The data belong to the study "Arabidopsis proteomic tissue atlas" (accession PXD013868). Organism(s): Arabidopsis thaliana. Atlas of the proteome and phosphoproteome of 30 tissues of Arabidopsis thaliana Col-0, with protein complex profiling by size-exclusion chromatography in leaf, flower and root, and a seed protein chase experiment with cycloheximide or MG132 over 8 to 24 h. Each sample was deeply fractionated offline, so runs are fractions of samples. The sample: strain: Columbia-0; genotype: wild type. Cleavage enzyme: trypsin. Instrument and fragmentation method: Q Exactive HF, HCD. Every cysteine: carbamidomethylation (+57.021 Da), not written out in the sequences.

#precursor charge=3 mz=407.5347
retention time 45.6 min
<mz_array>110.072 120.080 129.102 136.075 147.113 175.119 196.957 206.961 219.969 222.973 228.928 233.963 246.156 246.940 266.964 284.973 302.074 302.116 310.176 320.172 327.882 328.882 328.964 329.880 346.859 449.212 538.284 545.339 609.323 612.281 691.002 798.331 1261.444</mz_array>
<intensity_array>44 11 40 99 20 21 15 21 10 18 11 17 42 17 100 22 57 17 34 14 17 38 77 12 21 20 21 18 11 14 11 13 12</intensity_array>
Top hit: YREYADIYK
Certainty: firm
Not ruled out: none in contention
Modifications: none | Elemental formula: C57H81N13O17
Marked peaks:
129.102,y1-H2O
136.075,imm(Y)
147.113,y1
310.176,y2
320.172,b2
449.212,b3
538.284,y4
609.323,y5
612.281,b4
798.331,b6